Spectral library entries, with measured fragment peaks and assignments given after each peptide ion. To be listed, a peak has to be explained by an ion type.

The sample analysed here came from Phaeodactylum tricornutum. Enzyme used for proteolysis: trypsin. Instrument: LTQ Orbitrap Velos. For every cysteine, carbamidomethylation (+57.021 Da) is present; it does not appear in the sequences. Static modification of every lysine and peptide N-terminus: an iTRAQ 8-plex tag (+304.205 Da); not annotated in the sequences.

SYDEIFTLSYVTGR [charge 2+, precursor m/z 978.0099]
<pre>
112.0870	0.24 [Imm-R-NH3]
136.0760	0.71 [Imm-Y]
158.0920	0.18 [y1-NH3]
175.1190	1.00 [y1]
201.1230	0.13 [int LS]
215.1130	0.14 [y2-NH3]
232.1410	0.28 [y2]
245.0760	0.22 [int DE]
249.1210	0.11 [int FT]
251.1040	0.22 [int SY]
305.2110	0.24 [cleaved tag]
316.1610	0.40 [y3-NH3]
333.1880	0.34 [y3]
364.2450	0.12 [a1]
392.2420	0.70 [b1]
408.1390	0.16 [int YDE]
432.2580	0.19 [y4]
527.3120	0.16 [a2]
555.3020	0.14 [b2]
595.3200	0.30 [y5]
670.3300	0.74 [b3]
682.3460	0.27 [y6]
795.4340	0.22 [y7]
799.3730	0.94 [b4]
884.4640	0.13 [a5]
896.4810	0.34 [y8]
912.4590	0.40 [b5]
1043.5551	0.58 [y9]
1059.5341	0.17 [b6]
1142.5530	0.18 [b7-H2O]
1156.6250	0.39 [y10]
1267.6591	0.14 [y11-H2O]
1285.6810	0.69 [y11]
1400.6890	0.28 [y12]
1563.7720	0.25 [y13]
</pre>
ID confidence: 0.99

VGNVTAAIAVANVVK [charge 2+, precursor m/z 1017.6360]
<pre>
285.1540	0.10 [int VAN]
305.2100	0.40 [cleaved tag]
376.2810	0.25 [a1]
404.2770	1.00 [b1]
451.3150	0.58 [y1]
461.3000	0.31 [b2]
547.3490	0.06 [a3]
550.3840	0.24 [y2]
575.3420	0.67 [b3]
646.4140	0.20 [a4]
649.4500	0.11 [y3]
674.4100	0.43 [b4]
757.4430	0.09 [b5-H2O]
763.4970	0.09 [y4]
775.4610	0.12 [b5]
834.5280	0.14 [y5]
846.4960	0.35 [b6]
917.5340	0.67 [b7]
1030.6169	0.27 [b8]
1101.6500	0.32 [b9]
1200.7090	0.09 [b10]
1271.7679	0.07 [b11]
1385.7930	0.08 [b12]
</pre>
ID confidence: 0.99